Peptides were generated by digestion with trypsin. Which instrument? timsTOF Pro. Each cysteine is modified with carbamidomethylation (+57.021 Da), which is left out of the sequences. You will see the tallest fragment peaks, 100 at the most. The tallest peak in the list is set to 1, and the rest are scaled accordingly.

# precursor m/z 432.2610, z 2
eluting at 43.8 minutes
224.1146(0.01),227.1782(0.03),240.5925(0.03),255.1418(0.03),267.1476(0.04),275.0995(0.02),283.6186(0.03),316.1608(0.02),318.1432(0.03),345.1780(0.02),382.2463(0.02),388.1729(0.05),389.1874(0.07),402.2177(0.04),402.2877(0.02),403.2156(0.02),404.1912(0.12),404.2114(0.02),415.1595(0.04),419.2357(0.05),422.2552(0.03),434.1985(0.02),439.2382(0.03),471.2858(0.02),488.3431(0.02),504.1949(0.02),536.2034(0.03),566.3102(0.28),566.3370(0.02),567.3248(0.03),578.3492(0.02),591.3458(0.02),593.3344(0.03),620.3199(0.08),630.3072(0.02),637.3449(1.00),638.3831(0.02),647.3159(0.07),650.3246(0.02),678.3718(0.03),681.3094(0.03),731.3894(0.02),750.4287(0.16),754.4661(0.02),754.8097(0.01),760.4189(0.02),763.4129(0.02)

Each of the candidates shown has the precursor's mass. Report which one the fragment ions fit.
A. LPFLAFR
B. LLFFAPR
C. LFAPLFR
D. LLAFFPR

Answer: D

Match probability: 98%
Peaks accounted for:
| m/z | ion |
|---|---|
| 637.3449 | y5 |
| 566.3102 | y4 |
| 750.4287 | y6 |
| 620.3199 | y5-NH3 |
| 419.2357 | y3 |
| 402.2177 | y3-NH3 |
| 255.1418 | y2-NH3 |
| 227.1782 | b2 |